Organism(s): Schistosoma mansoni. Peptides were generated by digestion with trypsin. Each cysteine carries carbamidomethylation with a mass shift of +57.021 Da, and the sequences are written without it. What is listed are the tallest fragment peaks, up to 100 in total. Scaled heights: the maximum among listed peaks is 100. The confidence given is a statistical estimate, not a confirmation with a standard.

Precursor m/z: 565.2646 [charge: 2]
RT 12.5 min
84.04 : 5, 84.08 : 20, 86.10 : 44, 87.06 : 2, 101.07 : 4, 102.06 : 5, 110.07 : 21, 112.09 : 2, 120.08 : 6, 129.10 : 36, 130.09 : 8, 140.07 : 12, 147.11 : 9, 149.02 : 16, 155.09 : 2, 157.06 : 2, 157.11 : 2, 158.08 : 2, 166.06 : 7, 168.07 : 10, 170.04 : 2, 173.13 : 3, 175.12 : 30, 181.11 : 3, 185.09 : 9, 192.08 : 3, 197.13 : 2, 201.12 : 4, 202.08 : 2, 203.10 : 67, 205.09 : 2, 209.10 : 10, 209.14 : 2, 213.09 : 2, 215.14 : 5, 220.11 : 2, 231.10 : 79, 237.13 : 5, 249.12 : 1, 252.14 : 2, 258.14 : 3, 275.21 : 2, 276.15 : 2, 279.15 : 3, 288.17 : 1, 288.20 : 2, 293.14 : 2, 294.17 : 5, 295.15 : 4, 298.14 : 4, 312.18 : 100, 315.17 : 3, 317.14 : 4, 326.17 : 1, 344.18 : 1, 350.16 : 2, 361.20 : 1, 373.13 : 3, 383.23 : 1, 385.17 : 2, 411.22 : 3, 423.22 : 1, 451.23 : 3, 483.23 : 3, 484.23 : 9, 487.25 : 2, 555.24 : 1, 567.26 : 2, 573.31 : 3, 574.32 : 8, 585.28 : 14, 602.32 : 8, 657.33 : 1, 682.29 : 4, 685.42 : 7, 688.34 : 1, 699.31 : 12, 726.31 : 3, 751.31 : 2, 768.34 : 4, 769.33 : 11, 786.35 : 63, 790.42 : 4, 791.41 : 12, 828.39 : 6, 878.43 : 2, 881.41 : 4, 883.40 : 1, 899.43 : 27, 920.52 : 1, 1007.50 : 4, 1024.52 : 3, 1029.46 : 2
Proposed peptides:
1. TEISNTGDHR (prob. 0.99)
Molecular formula: C44H72N16O19
Precursor error: -1.2 ppm
Share of listed intensity explained: 64%
Backbone bonds with an ion: 7 of 9
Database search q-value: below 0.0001
Organism: Schistosoma mansoni
Observed mass: 1128.515 Da
Fragment matches: 84.04 (E-H2O immonium), 86.10 (L/I immonium), 87.06 (N immonium), 102.06 (E immonium), 110.07 (H immonium), 112.09 (R-NH3 immonium), 157.11 (y1-H2O), 173.13 (int IS-CO), 175.12 (y1), 201.12 (int IS), 202.08 (int SN), 203.10 (a2), 213.09 (b2-H2O), 231.10 (b2), 294.17 (y2-H2O), 295.15 (y2-NH3), 312.18 (y2), 315.17 (int ISN), 326.17 (b3-H2O), 344.18 (b3), 350.16 (y6^2+), 385.17 (y7-NH3^2+), 484.23 (y4), 567.26 (y5-H2O), 585.28 (y5), 682.29 (y6-NH3), 699.31 (y6), 768.34 (y7-H2O), 769.33 (y7-NH3), 786.35 (y7), 899.43 (y8)